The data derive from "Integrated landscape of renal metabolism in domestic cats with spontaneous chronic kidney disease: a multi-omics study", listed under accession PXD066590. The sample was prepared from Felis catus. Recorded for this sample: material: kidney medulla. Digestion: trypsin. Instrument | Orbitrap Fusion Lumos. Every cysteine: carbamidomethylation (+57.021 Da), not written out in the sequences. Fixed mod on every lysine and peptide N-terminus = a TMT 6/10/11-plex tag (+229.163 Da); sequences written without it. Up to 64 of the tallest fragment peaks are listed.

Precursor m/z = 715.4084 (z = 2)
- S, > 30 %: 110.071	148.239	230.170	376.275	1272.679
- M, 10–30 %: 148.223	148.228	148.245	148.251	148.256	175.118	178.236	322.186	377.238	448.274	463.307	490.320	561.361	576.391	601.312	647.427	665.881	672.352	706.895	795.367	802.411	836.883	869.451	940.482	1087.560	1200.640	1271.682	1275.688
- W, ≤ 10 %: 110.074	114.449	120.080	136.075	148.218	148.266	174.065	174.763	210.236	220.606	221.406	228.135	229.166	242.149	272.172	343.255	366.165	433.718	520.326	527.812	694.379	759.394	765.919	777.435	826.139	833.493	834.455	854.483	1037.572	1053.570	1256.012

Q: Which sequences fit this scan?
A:
- FALSEYNK (98%)

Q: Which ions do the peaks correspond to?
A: 120.080 [imm F] | 136.075 [imm Y] | 230.170 [tag ion] | 376.275 [y(1)] | 377.238 [b(1)] | 448.274 [b(2)] | 490.320 [y(2)] | 561.361 [b(3)] | 706.895 [p-NH3++] | 777.435 [b(5)] | 869.451 [y(5)] | 940.482 [b(6)] | 1053.570 [y(7)]

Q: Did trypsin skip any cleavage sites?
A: No, none.

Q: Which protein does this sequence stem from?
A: Cystatin C (CST3, D5MTH1), residues 56 to 63.

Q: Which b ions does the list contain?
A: b1, b2, b3, b5 and b6.